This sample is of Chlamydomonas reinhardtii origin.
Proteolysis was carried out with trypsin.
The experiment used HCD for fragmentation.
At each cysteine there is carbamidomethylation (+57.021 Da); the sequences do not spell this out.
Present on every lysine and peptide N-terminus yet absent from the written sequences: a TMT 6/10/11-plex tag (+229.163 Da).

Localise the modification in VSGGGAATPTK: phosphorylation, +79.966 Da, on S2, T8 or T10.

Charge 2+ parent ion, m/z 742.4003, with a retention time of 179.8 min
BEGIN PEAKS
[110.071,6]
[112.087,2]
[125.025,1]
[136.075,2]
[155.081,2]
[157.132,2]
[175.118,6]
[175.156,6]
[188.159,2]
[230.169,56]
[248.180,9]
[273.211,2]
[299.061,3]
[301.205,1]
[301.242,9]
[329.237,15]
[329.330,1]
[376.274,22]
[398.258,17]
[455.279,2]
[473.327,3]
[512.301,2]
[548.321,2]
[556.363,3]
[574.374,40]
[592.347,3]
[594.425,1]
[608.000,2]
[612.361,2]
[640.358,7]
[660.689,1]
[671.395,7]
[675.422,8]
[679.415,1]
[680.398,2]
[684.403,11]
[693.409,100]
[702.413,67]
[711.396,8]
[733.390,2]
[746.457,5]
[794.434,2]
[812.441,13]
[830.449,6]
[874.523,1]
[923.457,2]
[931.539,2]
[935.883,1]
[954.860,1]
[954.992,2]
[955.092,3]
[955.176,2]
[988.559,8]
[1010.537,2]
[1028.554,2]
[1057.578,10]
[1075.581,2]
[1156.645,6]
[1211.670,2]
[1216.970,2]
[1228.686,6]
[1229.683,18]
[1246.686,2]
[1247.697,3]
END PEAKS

The modified site is S2, giving VS[Phospho]GGGAATPTK. Judged by y4 at 675.422, y5 at 746.457 and y9 at 988.559, the fit is to S2 and not to T8. Supporting ion data: y3 at 574.374, y4 at 675.422 and y9 at 988.559. Fit: S2, not T10.

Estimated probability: 0.99
Assigned peaks:
  230.169 whole tag
  301.242 a1
  329.237 b1
  376.274 y1
  398.258 b2-H3PO4
  455.279 b3-H3PO4
  512.301 b4-H3PO4
  556.363 y3-H2O
  574.374 y3
  640.358 b6-H3PO4
  675.422 y4
  693.409 prec-H3PO4++
  711.396 b7-H3PO4
  733.390 prec-H2O++
  746.457 y5
  812.441 b8-H3PO4
  874.523 y7
  931.539 y8
  988.559 y9
  1010.537 b10-H3PO4
  1057.578 y10-H3PO4